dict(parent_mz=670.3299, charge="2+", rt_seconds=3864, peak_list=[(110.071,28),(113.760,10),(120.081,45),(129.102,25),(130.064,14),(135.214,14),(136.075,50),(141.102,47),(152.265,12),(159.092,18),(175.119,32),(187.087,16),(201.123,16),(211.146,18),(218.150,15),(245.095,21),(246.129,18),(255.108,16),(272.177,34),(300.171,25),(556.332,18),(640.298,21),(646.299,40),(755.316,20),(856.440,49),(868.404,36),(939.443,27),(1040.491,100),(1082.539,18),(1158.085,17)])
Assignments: y2 +AK at 218.150 | y6 at 640.298 | y7 +D at 755.316 | y8 +I at 868.404 | y9 +A at 939.443 | y10 +T at 1040.491 | b2 +LW at 300.171 | y1-H2O at 129.102 | y2-NH3 at 201.123 | a2 at 272.177 | Y immonium at 136.075 | W immonium at 159.092
Plausible peptides:
1. LWTAIDSYGDAK: 99%
Monoisotopic mass: 1338.6456 Da; Matched intensity: 47%; Backbone bonds with an ion: 6 of 11; Organism: Toxoplasma gondii; Observed mass: 1338.645 Da; Stretches of unproven order: L1-W2, S7-D10, A11-K12

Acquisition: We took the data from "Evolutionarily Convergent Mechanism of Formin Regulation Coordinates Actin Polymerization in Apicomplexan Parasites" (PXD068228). The sample comes from Toxoplasma gondii ME49. The sample: strain: ME49; extract: in-gel tryptic digest. The digest was prepared with trypsin. Mass spectrometer: Orbitrap Eclipse.